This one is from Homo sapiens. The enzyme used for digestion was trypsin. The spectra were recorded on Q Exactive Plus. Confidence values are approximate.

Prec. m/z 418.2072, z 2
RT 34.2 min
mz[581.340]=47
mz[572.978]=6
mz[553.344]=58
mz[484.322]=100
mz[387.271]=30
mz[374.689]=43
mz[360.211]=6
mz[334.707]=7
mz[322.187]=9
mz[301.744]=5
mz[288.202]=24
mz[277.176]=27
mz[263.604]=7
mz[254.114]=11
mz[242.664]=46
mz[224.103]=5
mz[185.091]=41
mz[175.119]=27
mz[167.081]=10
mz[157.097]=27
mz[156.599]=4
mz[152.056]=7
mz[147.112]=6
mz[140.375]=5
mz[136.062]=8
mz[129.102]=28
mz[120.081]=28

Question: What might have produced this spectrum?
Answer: SPS(ph)PVLR (confidence 0.99)

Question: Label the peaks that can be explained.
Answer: 484.32 y4, 553.34 y5-H3PO4, 242.66 y4 2+, 374.69 y6 2+, 185.09 b2, 387.27 y3, 175.12 y1, 277.18 y5-H3PO4 2+, 157.10 a2, 288.20 y2, 254.11 b3-H3PO4, 167.08 b2-H2O

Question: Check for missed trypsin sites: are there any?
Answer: None were missed.